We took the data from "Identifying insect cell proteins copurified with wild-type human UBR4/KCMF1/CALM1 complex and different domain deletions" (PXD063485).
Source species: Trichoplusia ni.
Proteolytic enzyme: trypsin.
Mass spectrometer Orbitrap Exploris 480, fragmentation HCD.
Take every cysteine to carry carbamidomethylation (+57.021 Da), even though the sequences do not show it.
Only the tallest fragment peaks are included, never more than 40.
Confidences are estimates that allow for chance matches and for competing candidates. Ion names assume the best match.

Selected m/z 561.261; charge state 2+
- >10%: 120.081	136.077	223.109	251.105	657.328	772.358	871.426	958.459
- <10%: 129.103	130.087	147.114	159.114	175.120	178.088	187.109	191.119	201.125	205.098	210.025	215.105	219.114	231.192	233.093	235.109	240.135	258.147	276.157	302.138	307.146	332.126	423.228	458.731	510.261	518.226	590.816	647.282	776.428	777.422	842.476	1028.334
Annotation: [(147.114, "y1"), (276.157, "y2"), (423.228, "y3"), (510.261, "y4"), (657.328, "y5"), (772.358, "y6"), (871.426, "y7"), (958.459, "y8"), (251.105, "b2"), (129.103, "y1-H2O"), (130.087, "y1-NH3"), (258.147, "y2-H2O"), (233.093, "b2-H2O"), (223.109, "a2"), (159.114, "SV-CO internal"), (187.109, "SV internal"), (215.105, "VD internal"), (235.109, "FS internal"), (302.138, "SVD internal"), (120.081, "imm. F"), (136.077, "imm. Y")]
Top hit: YSVDFSFEK [99%]
PTMs: none | Molecular formula: C53H72N10O17 | Calculated monoisotopic mass: 1120.5077 Da | Bond coverage: 8 of 8 | Neutral mass: 1120.507 Da | Order not fixed by the main ion series: none